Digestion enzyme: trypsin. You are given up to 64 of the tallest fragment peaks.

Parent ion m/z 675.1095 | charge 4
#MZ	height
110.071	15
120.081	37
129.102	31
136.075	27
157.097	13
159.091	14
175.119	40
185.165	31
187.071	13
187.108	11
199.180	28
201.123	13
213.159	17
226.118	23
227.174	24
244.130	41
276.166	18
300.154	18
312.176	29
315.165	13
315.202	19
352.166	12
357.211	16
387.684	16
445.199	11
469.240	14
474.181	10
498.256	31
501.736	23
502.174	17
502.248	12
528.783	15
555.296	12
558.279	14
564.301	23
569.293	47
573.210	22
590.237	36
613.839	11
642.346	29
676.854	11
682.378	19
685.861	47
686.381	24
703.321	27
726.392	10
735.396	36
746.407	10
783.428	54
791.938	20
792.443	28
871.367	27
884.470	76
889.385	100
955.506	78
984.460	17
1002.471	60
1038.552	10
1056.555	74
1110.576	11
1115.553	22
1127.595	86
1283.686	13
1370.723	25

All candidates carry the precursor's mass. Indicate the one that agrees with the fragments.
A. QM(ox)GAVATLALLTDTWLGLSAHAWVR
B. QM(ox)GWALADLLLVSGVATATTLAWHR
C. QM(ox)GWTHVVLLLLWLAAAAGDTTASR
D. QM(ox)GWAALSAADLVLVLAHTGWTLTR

Choice B, QM(ox)GWALADLLLVSGVATATTLAWHR.

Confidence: near certain, 99%
Peak annotations: 110.071 [Imm-H], 129.102 [int(GV-CO)], 157.097 [int(GV)], 159.091 [Imm-W], 175.119 [y(1)], 185.165 [int(LV-CO)], 187.071 [int(AD)], 187.108 [int(VS)], 199.180 [int(LL-CO)], 213.159 [int(LV)], 226.118 [int(VSG-H2O)], 227.174 [int(LL)], 244.130 [int(VSG)], 300.154 [int(LAD)], 312.176 [y(2)], 315.165 [int(SGVA)], 357.211 [int(LVSG)], 498.256 [y(3)], 502.174 [b(4)-NH3], 528.783 [y(9)++], 555.296 [y(10)-H2O++], 564.301 [y(10)++], 569.293 [y(4)], 573.210 [b(5)-NH3], 590.237 [b(5)], 613.839 [y(11)++], 642.346 [y(12)++], 676.854 [y(13)-H2O++], 682.378 [y(5)], 685.861 [y(13)++], 703.321 [b(6)], 726.392 [y(14)-H2O++], 735.396 [y(14)++], 783.428 [y(6)], 791.938 [y(15)++], 792.443 [y(15)++ isotope], 884.470 [y(7)], 889.385 [b(8)], 955.506 [y(8)], 984.460 [b(9)-H2O], 1002.471 [b(9)], 1038.552 [y(9)-H2O], 1056.555 [y(9)], 1110.576 [y(10)-NH3], 1115.553 [b(10)], 1127.595 [y(10)], 1283.686 [y(12)], 1370.723 [y(13)]